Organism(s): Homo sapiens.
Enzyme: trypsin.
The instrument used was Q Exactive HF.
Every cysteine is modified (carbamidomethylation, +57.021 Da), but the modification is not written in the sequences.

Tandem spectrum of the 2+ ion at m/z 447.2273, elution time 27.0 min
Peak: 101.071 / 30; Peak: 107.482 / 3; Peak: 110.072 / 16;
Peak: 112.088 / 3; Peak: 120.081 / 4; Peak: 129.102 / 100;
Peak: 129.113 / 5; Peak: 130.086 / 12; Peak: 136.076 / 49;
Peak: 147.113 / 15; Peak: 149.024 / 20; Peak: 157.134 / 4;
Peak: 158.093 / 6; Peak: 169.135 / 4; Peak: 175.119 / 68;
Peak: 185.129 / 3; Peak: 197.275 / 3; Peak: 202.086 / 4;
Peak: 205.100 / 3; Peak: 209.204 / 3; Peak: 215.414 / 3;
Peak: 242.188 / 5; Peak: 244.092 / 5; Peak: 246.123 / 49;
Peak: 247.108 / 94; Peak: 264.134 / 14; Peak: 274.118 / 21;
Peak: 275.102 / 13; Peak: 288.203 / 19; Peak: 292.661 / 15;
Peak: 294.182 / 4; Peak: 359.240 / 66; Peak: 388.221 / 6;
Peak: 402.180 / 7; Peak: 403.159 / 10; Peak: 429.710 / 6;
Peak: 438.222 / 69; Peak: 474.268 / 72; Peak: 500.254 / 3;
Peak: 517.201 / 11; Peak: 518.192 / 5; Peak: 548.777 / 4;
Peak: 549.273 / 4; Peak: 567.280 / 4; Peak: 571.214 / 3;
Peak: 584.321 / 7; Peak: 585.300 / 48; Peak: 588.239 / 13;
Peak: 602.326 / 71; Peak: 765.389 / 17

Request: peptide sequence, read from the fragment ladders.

Converting the precursor at m/z 447.2273 (2+) to neutral mass gives 892.440 Da.

y series read C-terminus first; origin at water plus a proton (19.018):
y1 175.119: +156.101 = R
y2 288.203: +113.084 = L/I
y3 359.240: +71.037 = A
y4 474.268: +115.028 = D
y5 602.326: +128.058 = Q
y6 765.389: +163.063 = Y
End of the y ladder to MH+: 128.06 = Q

QYQDAIR is the matched peptide, and its calculated mass is 892.440 Da. The mass differences alone cannot distinguish L from I.

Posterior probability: 99%
What each peak is:
  101.071 a1
  112.088 imm R-17
  129.113 imm R
  136.076 imm Y
  157.134 internal-AI-28
  158.093 y1-17
  175.119 y1
  185.129 internal-AI
  244.092 internal-QD
  264.134 a2
  274.118 b2-18
  275.102 b2-17
  288.203 y2
  292.661 y5-18(2+)
  359.240 y3
  402.180 b3-18
  403.159 b3-17
  438.222 precursor-18(2+)
  474.268 y4
  517.201 b4-18
  518.192 b4-17
  584.321 y5-18
  585.300 y5-17
  588.239 b5-18
  602.326 y5
  765.389 y6